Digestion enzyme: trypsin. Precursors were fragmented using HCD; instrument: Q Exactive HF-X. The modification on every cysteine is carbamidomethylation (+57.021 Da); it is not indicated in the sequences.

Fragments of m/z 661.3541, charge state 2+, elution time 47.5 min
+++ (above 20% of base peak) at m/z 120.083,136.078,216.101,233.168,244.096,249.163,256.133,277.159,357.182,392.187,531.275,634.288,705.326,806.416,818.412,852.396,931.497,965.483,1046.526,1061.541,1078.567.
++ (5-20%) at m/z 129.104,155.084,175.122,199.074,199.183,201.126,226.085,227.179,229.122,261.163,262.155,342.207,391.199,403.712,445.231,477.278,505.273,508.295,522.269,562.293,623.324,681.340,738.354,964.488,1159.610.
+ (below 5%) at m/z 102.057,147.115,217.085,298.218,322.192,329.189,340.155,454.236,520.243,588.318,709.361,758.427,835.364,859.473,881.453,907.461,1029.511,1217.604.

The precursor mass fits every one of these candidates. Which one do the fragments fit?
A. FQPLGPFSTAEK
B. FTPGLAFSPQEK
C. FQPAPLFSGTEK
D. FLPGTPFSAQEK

D (FLPGTPFSAQEK). Per candidate, the matched b and y ions number 2 for A, 4 for B, 2 for C and 11 for D.

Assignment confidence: secure, 99%
Matched peaks:
y1 +K 147.115
y5 562.293
y6 +F 709.361
y7 +P 806.416
y7++ 403.712
y8 +T 907.461
y8++ 454.236
y9 +G 964.488
y10 +P 1061.541
y10++ 531.275
b2 +FL 261.163
y1-H2O 129.104
y8-H2O++ 445.231
y10-H2O++ 522.269
b10-NH3 1029.511
a2 233.168
internal-PGT 256.133
Imm-E 102.057
Imm-F 120.083
Further peaks fit a co-eluting peptide: YLDLIANEESR (2+), giving y1 175.122, y2 262.155, b2 277.159, y3 391.199, b3 392.187, b4 505.273, y4 520.243, y5 634.288, y6 705.326, y7 818.412, y8 931.497, y9 1046.526, y10 1159.610